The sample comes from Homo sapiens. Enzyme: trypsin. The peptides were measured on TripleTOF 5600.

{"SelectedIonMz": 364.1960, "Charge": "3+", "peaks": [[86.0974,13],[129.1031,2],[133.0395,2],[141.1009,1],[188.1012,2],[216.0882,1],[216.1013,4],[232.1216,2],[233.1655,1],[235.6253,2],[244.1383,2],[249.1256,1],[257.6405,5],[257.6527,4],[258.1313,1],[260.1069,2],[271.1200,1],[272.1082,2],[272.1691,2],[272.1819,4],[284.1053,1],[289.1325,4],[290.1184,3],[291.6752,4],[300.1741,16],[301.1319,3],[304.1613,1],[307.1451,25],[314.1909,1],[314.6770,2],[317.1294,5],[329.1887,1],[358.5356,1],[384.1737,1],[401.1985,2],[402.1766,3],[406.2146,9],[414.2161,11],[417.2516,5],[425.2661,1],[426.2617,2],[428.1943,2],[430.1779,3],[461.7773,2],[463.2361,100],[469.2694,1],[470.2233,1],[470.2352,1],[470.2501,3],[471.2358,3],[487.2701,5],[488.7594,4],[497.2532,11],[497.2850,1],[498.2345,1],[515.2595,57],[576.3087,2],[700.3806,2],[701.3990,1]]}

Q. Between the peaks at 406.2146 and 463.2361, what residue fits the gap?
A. The step is 57.0215; glycine (G) has residue mass 57.0215 and matches it.

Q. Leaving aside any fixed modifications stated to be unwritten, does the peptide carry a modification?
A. Yep: carbamidomethylation on C8.

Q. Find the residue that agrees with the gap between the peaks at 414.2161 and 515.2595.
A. With a residue mass of 101.0477, threonine (T) matches the gap of 101.0434.

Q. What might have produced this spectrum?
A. {"LWNTLGVC[Carbamidomethyl]K": 0.99}

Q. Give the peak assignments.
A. y2 (307.1451) | y3 (406.2146) | y4 (463.2361) | y4++ (232.1216) | b2 (300.1741) | b3 (414.2161) | b4 (515.2595) | y1-H2O (129.1031) | y2-H2O (289.1325) | y2-NH3 (290.1184) | b4-H2O (497.2532) | b4-NH3 (498.2345) | a4 (487.2701) | internal NT (216.1013) | internal VC[Carbamidomethyl] (260.1069) | internal WN (301.1319) | internal GVC[Carbamidomethyl] (317.1294) | internal WNT (402.1766) | Imm-L/I (86.0974)